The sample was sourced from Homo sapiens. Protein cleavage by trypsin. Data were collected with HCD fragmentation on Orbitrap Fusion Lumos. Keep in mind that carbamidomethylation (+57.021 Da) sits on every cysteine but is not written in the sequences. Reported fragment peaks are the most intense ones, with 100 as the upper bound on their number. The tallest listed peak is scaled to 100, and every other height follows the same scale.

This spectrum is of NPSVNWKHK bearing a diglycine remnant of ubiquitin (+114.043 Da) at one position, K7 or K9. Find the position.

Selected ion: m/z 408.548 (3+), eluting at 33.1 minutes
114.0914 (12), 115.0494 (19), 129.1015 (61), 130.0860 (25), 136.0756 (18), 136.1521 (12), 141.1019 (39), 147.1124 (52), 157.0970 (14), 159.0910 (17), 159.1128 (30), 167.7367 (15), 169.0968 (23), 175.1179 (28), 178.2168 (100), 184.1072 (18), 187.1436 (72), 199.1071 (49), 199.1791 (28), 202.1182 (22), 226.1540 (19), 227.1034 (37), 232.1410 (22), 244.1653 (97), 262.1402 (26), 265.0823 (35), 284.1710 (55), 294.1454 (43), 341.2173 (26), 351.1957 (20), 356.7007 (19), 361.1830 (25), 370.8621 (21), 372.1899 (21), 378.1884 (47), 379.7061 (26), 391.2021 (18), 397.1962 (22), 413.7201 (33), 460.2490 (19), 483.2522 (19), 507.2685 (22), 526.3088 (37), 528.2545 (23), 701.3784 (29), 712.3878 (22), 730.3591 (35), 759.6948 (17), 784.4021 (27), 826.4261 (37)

K7 carries the modification: NPSVNWK[GG]HK. y(1) at 147.1124 and y(2) at 284.1710 will fit K7 but will not fit K9.

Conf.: confident
Annotated peaks: y(1)-H2O = 129.1015; y(2) = 284.1710; y(1) = 147.1124; y(5) = 826.4261; y(3) = 526.3088; y(5)²⁺ = 413.7201; y(1)-NH3 = 130.0860; y(4) = 712.3878; y(4)²⁺ = 356.7007; a(2) = 184.1072; W immonium = 159.0910